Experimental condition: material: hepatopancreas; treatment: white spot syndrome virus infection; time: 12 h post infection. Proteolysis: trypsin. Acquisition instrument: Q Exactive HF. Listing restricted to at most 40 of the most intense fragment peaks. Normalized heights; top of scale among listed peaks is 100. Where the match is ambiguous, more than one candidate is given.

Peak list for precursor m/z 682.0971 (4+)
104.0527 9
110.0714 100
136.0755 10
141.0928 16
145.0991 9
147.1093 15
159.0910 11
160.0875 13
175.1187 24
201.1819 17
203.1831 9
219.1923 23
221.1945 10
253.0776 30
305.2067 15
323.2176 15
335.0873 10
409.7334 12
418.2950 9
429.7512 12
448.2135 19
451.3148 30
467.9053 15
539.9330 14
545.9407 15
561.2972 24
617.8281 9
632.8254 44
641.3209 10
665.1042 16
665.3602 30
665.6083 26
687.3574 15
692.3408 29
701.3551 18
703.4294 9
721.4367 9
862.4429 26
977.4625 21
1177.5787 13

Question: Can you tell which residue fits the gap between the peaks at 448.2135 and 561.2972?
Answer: The peaks are 113.0837 apart, matching leucine or isoleucine (L/I) with residue mass 113.0841.

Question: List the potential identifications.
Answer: [iTRAQ8plex]-TITTHFGSDHFSIN[Deamidated]GLMLSGER (highly likely, 95%)

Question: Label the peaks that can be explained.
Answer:
104.05: imm(M)
110.07: imm(H)
175.12: y1
429.75: b5^2
448.21: y4
467.91: b10^3
545.94: b12^3
561.30: y5
632.83: b9^2
692.34: y6
701.36: b10^2
703.43: b4-H2O
721.44: b4
862.44: y8
977.46: y9
1177.58: y11